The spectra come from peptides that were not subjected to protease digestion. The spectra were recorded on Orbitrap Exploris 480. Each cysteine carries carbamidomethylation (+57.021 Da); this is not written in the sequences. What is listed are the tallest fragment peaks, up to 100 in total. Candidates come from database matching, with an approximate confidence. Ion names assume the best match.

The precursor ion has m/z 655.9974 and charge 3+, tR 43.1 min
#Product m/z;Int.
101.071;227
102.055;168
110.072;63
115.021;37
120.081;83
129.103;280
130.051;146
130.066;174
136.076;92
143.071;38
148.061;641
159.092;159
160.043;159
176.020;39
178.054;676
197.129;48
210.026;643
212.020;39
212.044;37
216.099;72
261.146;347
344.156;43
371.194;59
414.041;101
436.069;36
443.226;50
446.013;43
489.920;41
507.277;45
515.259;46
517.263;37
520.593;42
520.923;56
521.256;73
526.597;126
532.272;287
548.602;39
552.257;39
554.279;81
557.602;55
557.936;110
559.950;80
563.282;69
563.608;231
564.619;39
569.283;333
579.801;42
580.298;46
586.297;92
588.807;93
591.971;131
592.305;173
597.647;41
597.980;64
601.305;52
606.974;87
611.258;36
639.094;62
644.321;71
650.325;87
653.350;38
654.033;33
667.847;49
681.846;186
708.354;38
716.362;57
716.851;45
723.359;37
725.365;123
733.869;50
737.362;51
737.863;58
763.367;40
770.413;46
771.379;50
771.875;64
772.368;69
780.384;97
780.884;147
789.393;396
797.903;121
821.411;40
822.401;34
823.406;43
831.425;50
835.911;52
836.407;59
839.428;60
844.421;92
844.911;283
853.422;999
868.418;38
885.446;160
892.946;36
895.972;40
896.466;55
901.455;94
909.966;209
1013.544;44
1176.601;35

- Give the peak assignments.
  {"101.071": "immonium Q", "102.055": "immonium E", "130.051": "y1-H2O", "136.076": "immonium Y", "148.061": "y1", "159.092": "immonium W", "216.099": "internal-SQ", "261.146": "y2", "344.156": "internal-SQQ", "371.194": "y3-H2O", "443.226": "b7++", "507.277": "b8++", "517.263": "y4", "532.272": "y8-H2O++", "579.801": "b9-H2O++", "580.298": "b9-NH3++", "588.807": "b9++", "650.325": "parent-NH3+++", "681.846": "b10++", "716.362": "b11-H2O++", "716.851": "b11-NH3++", "725.365": "b11++", "770.413": "b6", "772.368": "y6-H2O", "780.384": "b12-H2O++", "780.884": "b12-NH3++", "789.393": "b12++", "844.421": "b13-H2O++", "844.911": "b13-NH3++", "853.422": "b13++", "868.418": "b7-NH3", "885.446": "b7", "901.455": "b14-NH3++", "909.966": "b14++", "1013.544": "b8", "1176.601": "b9"}

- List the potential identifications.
  KNREELDKYWSQQIE
Confidence: confident, 99%
Runners-up: none in contention

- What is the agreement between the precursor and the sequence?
  With a calculated m/z of 655.9937, the error comes to +5.7 ppm.

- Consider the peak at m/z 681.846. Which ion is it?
  The ion observed at m/z 681.846 is b10++. It represents the first 10 residues (KNREELDKYW), charge 2+.

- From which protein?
  Keratin, type I cytoskeletal 18 (KRT18, P05783), residues 262 to 276.

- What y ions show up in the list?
  y1, y2 and y4.